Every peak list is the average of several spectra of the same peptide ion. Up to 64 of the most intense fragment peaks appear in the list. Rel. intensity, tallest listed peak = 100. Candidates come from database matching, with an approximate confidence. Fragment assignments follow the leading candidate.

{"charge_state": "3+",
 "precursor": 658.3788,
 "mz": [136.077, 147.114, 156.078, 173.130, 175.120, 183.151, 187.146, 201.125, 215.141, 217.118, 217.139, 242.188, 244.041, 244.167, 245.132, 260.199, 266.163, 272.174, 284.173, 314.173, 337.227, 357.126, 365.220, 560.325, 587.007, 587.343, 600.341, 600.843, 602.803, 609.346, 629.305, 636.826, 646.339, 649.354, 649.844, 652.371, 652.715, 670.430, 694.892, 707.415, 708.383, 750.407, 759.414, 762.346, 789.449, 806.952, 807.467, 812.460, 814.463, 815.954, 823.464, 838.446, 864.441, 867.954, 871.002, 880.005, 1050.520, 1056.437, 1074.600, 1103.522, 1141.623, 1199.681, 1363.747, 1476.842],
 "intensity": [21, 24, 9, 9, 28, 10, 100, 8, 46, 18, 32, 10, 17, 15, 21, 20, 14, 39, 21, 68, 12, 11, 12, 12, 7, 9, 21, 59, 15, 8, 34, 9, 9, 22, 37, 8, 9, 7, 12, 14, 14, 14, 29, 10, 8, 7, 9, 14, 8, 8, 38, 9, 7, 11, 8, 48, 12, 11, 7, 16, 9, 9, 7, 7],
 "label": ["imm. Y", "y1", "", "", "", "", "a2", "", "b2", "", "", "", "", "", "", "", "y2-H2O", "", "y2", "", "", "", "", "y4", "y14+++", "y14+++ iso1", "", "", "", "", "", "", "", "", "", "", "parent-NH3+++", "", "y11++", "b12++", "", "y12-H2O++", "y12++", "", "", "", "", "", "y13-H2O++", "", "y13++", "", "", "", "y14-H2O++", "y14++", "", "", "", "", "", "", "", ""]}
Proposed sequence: TIIKESRPFILDYLHK
Reliability: 90%
Not ruled out: none close
Chemical formula: C93H149N23O24; Calculated monoisotopic mass: 1972.1146 Da; Backbone bonds with an ion: 7 of 15; Source protein: Oxygen-insensitive NADPH nitroreductase (nfsA, P17117); Species: Escherichia coli; Stretches of unproven order: T1-I2, S6-D12, Y13-L14

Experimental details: Biological source: Escherichia coli. Peptides were fragmented with HCD.